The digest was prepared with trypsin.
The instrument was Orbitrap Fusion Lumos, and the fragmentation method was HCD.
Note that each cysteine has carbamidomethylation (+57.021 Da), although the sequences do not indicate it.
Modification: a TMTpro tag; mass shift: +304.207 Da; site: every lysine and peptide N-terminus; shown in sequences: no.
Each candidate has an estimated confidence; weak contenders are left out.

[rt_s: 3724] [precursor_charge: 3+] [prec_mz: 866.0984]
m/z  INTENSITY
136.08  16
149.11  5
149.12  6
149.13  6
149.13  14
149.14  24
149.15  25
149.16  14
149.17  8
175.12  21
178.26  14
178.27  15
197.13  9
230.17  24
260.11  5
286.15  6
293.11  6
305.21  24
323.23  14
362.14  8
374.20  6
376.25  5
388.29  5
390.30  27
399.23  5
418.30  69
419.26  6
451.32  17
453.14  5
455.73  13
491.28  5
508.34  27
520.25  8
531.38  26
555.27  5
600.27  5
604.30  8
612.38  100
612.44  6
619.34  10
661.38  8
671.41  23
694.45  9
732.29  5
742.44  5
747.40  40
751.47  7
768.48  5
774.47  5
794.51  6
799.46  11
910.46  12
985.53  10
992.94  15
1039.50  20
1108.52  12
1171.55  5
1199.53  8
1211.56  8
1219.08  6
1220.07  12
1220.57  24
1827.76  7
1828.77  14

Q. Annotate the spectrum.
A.
y1 +K: 451.32
y2 +G: 508.34
y3 +Y: 671.41
y4 +A: 742.44
y5 +G: 799.46
y7 +GE: 985.53
b1 +A: 376.25
b2 +D: 491.28
b3 +Q: 619.34
b4 +Q: 747.40
b5 +Y: 910.46
b6 +E: 1039.50
b7 +C: 1199.53
internal-YEC: 453.14
immonium Y: 136.08
intact tag: 305.21

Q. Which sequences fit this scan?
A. ADQQYECVAEIGEGAYGK
Assignment confidence: 99%
Also possible: none close

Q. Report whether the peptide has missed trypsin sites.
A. No missed sites.